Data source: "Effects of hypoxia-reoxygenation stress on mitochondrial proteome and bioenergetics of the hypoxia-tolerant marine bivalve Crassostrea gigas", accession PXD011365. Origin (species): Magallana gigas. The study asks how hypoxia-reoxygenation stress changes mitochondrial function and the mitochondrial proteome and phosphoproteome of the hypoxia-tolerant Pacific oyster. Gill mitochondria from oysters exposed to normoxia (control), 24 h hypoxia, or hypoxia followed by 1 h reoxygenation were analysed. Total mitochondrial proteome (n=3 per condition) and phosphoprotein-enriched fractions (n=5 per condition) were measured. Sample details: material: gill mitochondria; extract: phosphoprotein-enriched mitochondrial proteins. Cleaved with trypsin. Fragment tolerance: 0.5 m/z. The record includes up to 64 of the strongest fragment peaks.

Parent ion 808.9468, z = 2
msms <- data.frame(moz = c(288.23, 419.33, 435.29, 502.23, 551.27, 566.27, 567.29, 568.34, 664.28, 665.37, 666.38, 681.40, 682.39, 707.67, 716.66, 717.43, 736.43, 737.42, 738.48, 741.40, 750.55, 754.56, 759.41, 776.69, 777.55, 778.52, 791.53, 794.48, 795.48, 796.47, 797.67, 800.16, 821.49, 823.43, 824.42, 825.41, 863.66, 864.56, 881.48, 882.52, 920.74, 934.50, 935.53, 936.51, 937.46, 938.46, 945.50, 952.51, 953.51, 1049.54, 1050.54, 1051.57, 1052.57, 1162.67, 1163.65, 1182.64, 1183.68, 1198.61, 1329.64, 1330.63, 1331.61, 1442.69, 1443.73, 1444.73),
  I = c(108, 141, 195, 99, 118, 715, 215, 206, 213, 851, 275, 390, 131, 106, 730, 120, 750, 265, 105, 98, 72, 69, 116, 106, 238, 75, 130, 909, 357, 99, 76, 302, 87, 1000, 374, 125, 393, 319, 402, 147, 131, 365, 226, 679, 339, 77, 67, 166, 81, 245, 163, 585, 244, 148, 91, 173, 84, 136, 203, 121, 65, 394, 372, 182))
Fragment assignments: 288.23: y2 +LR, 419.33: y3 +M, 566.27: y4 +M(ox), 665.37: y5 +V, 736.43: y6 +A, 823.43: y7 +S, 936.51: y8 +L, 1049.54: y9 +L, 1162.67: y10 +L, 716.66: y13++ +PTA, 568.34: b6, 681.40: b7 +L, 794.48: b8 +L, 881.48: b9 +S, 952.51: b10 +A, 1051.57: b11 +V, 1198.61: b12 +M(ox), 1329.64: b13 +M, 1442.69: b14 +L, 551.27: b6-NH3, 664.28: b7-NH3, 777.55: b8-NH3, 934.50: b10-H2O, 800.16: precursor-H2O++, 567.29: y4 isotope, 666.38: y5 isotope, 682.39: b7 isotope, 737.42: y6 isotope, 778.52: b8-NH3 isotope, 795.48: b8 isotope, 824.42: y7 isotope, 882.52: b9 isotope, 937.46: y8 isotope, 953.51: b10 isotope, 1050.54: y9 isotope, 1052.57: b11 isotope, 1163.65: y10 isotope, 1330.63: b13 isotope, 1443.73: b14 isotope
Ranked matches:
  ANPTALLLSAVM(ox)MLR, probability 60%
  ANPTALLLSAVMM(ox)LR, probability 40%
Same sequence; the site is what is uncertain.
Neutral mass: 1615.879 Da